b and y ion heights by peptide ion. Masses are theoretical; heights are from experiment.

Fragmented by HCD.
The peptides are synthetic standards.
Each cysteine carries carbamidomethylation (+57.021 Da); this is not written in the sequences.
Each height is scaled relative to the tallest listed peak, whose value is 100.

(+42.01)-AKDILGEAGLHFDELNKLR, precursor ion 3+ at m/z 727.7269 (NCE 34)
175.119 27 y1
242.150 11 b2
288.203 9 y2
357.177 100 b3
416.298 7 y3
449.237 1 b9^2+
470.261 40 b4
517.785 10 y8^2+
530.341 10 y4
574.309 4 b11^2+
583.345 7 b5
586.315 63 y9^2+
640.366 2 b6
642.857 8 y10^2+
671.367 23 y11^2+
705.357 2 b13^2+
706.886 39 y12^2+
769.409 4 b7
771.407 10 y13^2+
772.468 28 y6
799.918 96 y14^2+
856.460 88 y15^2+
887.495 45 y7
913.002 32 y16^2+
970.515 41 y17^2+
1010.552 4 b10
1034.563 66 y8
1171.622 39 y9
1284.706 4 y10
1341.727 10 y11
1412.765 5 y12
1598.828 5 y14

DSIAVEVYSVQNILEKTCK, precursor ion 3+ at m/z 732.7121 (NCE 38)
147.113 17 y1
203.066 54 b2
307.143 56 y2
316.150 100 b3
333.168 8 y5^2+
387.187 67 b4
408.191 65 y3
486.256 8 b5
536.286 77 y4
567.303 12 y9^2+
615.298 4 b6
616.837 6 y10^2+
660.353 21 y11^2+
665.329 58 y5
741.885 17 y12^2+
778.413 81 y6
791.419 13 y13^2+
855.940 6 y14^2+
891.497 29 y7
940.993 2 y16^2+
1005.540 50 y8
1133.598 40 y9
1232.667 25 y10
1319.699 46 y11
1482.762 19 y12

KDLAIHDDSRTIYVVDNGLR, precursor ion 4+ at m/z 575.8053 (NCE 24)
337.185 1 y6^2+
339.700 1 b6^2+
459.267 2 y4
510.263 2 b13^3+
543.286 3 b14^3+
574.294 5 y5
576.309 100 b15^3+
587.296 1 y15^3+
614.651 2 b16^3+
673.363 3 y6
686.364 1 y18^3+
724.706 5 y19^3+
764.891 3 b13^2+
811.910 3 y14^2+
814.426 4 b14^2+

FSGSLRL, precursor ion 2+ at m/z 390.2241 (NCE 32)
132.102 6 y1
235.108 7 b2
288.203 4 y2
401.287 3 y3
488.319 8 y4
545.341 69 y5
632.373 100 y6